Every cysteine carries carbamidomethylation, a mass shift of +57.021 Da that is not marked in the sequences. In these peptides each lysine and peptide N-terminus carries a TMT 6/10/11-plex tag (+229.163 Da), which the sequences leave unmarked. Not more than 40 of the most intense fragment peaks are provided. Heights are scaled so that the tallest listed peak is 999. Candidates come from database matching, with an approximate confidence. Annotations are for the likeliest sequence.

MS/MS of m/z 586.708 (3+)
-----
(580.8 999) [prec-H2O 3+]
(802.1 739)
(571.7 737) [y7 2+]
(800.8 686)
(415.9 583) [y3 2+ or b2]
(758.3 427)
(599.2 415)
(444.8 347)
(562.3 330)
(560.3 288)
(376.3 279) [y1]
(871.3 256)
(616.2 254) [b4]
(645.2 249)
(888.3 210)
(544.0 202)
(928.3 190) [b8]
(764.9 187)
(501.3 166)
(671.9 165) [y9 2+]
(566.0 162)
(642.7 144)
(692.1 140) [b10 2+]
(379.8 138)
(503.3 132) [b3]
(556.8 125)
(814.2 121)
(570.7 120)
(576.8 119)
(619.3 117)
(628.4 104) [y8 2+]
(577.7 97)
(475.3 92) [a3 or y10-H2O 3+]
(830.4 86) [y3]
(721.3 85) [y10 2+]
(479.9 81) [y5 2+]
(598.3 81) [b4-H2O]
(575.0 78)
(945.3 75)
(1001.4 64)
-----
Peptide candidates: {"SVSIPSGAPKK": "99%"}
Molecular formula: C71[13C]12H143N16[15N]3O21
Explained intensity: 41%
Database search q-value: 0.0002
Source protein: Eukaryotic peptide chain release factor GTP-binding subunit ERF3B (Gspt2, Q149F3)
Residues: 195-205
Taxon: Mus musculus
Neutral mass: 1757.102 Da
Residues whose order the peaks leave open: P5-S6, G7-A8, P9-K10

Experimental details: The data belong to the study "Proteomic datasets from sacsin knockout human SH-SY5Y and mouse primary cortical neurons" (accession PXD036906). organism=Mus musculus. Proteins were cut into peptides with trypsin. Fragmentation method: CID. The fragment scans are low resolution (about ±0.5 m/z).